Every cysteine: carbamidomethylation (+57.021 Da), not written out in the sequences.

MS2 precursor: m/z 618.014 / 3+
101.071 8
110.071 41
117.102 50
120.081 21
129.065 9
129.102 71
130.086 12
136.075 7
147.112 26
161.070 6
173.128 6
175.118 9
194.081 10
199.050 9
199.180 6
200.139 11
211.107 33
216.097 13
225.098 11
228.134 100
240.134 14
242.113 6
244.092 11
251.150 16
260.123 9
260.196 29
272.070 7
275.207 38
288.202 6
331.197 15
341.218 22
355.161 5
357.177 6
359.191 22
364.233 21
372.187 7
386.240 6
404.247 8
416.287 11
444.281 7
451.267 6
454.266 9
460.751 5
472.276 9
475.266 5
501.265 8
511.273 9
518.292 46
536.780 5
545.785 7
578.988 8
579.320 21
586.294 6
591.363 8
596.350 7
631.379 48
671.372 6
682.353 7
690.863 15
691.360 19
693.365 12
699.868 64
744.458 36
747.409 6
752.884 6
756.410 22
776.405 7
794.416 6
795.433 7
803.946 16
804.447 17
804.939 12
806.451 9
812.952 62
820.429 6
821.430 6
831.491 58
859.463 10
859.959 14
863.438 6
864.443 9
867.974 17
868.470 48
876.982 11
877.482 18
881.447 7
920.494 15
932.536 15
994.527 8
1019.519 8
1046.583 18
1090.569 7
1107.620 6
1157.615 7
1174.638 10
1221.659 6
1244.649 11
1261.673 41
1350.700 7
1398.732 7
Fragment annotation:
- 147.112: y1 +K
- 275.207: y2 +K
- 404.247: y3 +T(fo)
- 518.292: y4 +N
- 631.379: y5 +I
- 744.458: y6 +L
- 831.491: y7 +S
- 932.536: y8 +T
- 1046.583: y9 +N
- 1174.638: y10 +Q
- 1261.673: y11 +S
- 1398.732: y12 +H
- 699.868: y12++
- 756.410: y13++ +L
- 812.952: y14++ +L
- 876.982: y15++ +Q
- 228.134: b2 +VQ
- 341.218: b3 +L
- 591.363: b5 +LH
- 806.451: b7 +SQ
- 920.494: b8 +N
- 460.751: b8++
- 511.273: b9++ +T
- 1221.659: b11 +SL
- 129.102: y1-H2O
- 130.086: y1-NH3
- 386.240: y3-H2O
- 501.265: y4-NH3
- 1157.615: y10-NH3
- 1244.649: y11-NH3
- 690.863: y12-H2O++
- 691.360: y12-NH3++
- 747.409: y13-H2O++
- 803.946: y14-H2O++
- 804.447: y14-NH3++
- 867.974: y15-H2O++
- 868.470: y15-NH3++
- 211.107: b2-NH3
- 1090.569: b10-H2O
- 545.785: b10-H2O++
- 200.139: a2
- 216.097: internal-SQ
- 225.098: internal-HS
- 244.092: internal-NT(fo)
- 251.150: internal-LH
- 357.177: internal-INT(fo)
- 364.233: internal-LLH
- 372.187: internal-NT(fo)K
- 451.267: internal-LLHS
- 101.071: Imm-Q
- 110.071: Imm-H
- 877.482: y15++ iso1
Top hit: VQLLHSQNTSLINT(fo)KK
Probability: 90%
PTMs: formylation on T14; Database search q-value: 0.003; Protein: Myosin-13 (MYH13, Q9UKX3); Location: 1717-1732; Neutral mass: 1851.020 Da; Order not shown by the fragments: none

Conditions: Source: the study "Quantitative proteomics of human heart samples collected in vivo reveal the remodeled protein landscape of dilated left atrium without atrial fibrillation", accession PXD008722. Organism of origin: Homo sapiens. Recorded for this sample: material: right atrium biopsy; clinical group: mitral valve regurgitation; fraction: 12. The digestion used trypsin. Tandem mass spectra were obtained on Q Exactive by means of HCD fragmentation.